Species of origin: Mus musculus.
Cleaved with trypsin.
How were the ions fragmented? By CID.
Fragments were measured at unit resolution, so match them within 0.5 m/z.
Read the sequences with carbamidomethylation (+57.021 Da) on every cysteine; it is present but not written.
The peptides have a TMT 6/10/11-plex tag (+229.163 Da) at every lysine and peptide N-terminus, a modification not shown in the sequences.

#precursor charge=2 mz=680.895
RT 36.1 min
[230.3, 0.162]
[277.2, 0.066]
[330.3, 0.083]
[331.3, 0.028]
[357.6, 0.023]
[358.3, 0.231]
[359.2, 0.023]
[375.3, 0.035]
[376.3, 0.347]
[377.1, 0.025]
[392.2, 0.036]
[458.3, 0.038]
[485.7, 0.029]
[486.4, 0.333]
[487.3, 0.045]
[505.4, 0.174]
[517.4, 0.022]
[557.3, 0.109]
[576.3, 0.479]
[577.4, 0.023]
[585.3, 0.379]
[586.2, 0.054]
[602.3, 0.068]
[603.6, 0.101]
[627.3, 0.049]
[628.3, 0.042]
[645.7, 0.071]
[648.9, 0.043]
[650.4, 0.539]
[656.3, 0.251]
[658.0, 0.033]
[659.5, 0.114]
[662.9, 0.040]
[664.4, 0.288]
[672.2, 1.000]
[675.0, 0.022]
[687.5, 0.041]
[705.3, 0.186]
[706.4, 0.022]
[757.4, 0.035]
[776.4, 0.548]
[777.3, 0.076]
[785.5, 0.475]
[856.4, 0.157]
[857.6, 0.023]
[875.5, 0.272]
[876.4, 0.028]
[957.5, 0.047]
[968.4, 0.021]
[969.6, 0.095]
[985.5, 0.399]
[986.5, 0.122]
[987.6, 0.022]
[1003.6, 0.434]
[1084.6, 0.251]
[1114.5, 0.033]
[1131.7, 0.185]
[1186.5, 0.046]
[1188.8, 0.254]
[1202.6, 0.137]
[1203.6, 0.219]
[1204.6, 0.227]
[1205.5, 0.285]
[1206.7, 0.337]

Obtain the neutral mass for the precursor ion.
1359.775 Da; that is (m/z − 1.00728) times 2.

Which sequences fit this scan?
1. QQVAEAEK (near certain)

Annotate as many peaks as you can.
330.3: a_1 | 358.3: b_1 or y_1-H2O | 376.3: y_1 | 377.1: y_1 isotope | 458.3: a_2 | 486.4: b_2 | 505.4: y_2 | 557.3: a_3 | 576.3: y_3 | 577.4: y_3 isotope | 585.3: b_3 | 586.2: b_3 isotope | 656.3: b_4 | 672.2: p-H2O^2 | 687.5: y_4-H2O | 705.3: y_4 | 706.4: y_4 isotope | 776.4: y_5 | 777.3: y_5 isotope | 785.5: b_5 | 856.4: b_6 | 875.5: y_6 | 876.4: y_6 isotope | 968.4: b_7-NH3 | 985.5: b_7 | 1003.6: y_7

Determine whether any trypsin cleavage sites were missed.
None.